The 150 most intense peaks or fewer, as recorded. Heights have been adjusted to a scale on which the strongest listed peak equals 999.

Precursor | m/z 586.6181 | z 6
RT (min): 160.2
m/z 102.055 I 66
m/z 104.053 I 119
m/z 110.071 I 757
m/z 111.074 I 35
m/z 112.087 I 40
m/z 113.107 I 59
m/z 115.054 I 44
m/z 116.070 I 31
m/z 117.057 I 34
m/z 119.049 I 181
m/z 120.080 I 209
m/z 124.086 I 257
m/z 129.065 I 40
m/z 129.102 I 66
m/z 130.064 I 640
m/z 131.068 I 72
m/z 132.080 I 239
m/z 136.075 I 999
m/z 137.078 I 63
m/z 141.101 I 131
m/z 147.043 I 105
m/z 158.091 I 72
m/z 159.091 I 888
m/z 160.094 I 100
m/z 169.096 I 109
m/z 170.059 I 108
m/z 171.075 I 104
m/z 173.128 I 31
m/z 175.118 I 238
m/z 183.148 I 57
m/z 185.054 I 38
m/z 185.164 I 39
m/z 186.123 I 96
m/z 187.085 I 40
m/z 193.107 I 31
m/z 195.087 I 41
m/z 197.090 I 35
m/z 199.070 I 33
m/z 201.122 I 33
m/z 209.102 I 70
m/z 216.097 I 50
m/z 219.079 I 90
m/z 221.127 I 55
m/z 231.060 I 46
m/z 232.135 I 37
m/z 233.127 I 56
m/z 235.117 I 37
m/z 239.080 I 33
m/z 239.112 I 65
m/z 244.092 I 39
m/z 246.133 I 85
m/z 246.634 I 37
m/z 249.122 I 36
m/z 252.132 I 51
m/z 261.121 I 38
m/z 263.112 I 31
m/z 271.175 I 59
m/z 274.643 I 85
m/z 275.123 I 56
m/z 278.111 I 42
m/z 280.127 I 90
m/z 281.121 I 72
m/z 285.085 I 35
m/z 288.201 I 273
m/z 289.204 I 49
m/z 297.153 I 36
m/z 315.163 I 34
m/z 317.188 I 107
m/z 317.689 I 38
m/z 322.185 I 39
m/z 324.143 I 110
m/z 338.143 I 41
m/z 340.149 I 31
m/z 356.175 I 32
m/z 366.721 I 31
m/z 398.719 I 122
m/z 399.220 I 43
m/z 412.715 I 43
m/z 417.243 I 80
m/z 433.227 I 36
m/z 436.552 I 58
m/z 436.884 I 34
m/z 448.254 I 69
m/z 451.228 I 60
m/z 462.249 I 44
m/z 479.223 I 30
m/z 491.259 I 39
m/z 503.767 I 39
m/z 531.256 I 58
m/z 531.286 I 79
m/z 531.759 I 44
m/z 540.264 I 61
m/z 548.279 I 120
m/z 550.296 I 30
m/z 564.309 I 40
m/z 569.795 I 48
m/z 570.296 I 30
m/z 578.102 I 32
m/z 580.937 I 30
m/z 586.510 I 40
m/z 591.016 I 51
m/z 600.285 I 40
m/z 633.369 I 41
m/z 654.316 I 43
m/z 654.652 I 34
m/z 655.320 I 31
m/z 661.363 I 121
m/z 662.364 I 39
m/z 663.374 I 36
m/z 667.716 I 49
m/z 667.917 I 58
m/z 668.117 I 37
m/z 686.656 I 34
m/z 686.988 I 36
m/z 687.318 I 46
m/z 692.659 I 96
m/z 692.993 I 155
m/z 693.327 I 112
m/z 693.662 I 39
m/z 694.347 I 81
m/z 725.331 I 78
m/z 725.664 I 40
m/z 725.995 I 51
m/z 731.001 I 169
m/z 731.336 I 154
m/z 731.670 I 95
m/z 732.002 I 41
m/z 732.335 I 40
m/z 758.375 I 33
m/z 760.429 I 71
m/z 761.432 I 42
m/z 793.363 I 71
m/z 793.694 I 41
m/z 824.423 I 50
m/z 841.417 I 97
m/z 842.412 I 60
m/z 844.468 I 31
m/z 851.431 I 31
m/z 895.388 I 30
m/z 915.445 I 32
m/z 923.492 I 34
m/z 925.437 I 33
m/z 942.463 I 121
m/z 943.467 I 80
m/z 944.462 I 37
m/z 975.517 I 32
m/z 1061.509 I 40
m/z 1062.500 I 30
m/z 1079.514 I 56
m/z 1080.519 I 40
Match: YPIEHGIITNWDDMEK[Carbamidomethyl]IWHHTFYNELR (0.35); or YPIEHGIITNWDDMEKIWH[Carbamidomethyl]HTFYNELR (0.10); or YPIEHGIITNWDDM[Carbamidomethyl]EKIWHHTFYNELR (0.05); or YPIEHGIITNWDDME[Carbamidomethyl]KIWHHTFYNELR (0.05)
Localization is not certain.
Measured neutral mass: 3513.665 Da
Annotation (best match): 102.06 immonium E, 104.05 immonium M, 110.07 immonium H, 111.07 immonium H iso1, 112.09 immonium R-NH3, 120.08 immonium F, 136.08 immonium Y, 137.08 immonium Y iso1, 158.09 y(1)-NH3, 159.09 immonium W, 160.09 immonium W iso1, 175.12 y(1), 195.09 int. HG, 216.10 int. TN, 221.13 int. TF-CO, 231.06 int. DD, 233.13 a(2), 239.11 int. HT, 244.09 int. NE, 249.12 int. TF, 261.12 b(2), 271.18 y(2)-NH3, 275.12 int. HH, 278.11 int. YN, 288.20 y(2), 289.20 y(2) iso1, 297.15 int. EK[Carbamidomethyl]-H2O, 315.16 int. EK[Carbamidomethyl], 324.14 int. WH, 417.24 y(3), 462.25 b(8)++, 503.77 b(9)-H2O++, 531.26 y(8)-H2O++, 531.29 y(4), 531.76 y(8)-H2O++ iso1, 540.26 y(8)++, 569.80 b(10)++, 570.30 b(10)++ iso1, 600.29 y(9)-NH3++, 654.32 y(14)+++, 654.65 y(14)+++ iso1, 692.66 y(15)+++, 692.99 y(15)+++ iso1, 693.33 y(15)+++ iso2, 693.66 y(15)+++ iso3, 694.35 y(5), 731.00 y(16)+++, 731.34 y(16)+++ iso1, 731.67 y(16)+++ iso2, 732.00 y(16)+++ iso3, 758.38 y(11)++, 841.42 y(6), 915.45 y(13)++, 923.49 b(8), 925.44 y(7)-NH3, 942.46 y(7), 943.47 y(7) iso1, 1061.51 y(8)-H2O, 1079.51 y(8), 1080.52 y(8) iso1

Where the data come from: The peptides result from digestion with trypsin. Acquisition: HCD on Q Exactive.